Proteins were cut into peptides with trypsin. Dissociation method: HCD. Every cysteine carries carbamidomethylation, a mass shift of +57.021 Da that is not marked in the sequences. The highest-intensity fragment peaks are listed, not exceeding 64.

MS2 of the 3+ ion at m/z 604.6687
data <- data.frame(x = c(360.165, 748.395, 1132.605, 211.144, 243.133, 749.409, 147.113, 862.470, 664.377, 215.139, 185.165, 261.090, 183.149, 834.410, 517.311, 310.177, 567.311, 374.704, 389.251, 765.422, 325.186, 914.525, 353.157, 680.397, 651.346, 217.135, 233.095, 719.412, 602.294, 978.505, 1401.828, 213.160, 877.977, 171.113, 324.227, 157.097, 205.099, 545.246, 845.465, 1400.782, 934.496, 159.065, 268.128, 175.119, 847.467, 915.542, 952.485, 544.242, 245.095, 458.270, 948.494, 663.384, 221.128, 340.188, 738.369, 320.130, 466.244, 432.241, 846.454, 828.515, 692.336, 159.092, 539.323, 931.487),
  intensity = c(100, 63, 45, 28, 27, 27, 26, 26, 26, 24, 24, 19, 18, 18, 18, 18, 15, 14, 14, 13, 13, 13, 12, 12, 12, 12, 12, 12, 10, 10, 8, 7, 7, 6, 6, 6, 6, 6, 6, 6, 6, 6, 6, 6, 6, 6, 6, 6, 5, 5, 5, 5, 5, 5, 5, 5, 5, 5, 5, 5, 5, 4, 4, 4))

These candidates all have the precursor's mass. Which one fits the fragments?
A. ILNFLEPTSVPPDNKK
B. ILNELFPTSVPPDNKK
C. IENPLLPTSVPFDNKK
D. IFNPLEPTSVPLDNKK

C fits best. How many b and y ions does each candidate match? 2 for A, 2 for B, 11 for C and 3 for D.

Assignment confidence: very high, 99%
Fragment matches:
y1 147.113
y3 389.251
y5 651.346
y6 748.395
y6^2 374.704
y7 847.467
y8 934.496
y10 1132.605
b2 243.133
b5 567.311
b6 680.397
y13-18^2 719.412
b9-17 948.494
a2 215.139
a5 539.323
internal-PLL 324.227
internal-NPL 325.186
internal-PFDNK 602.294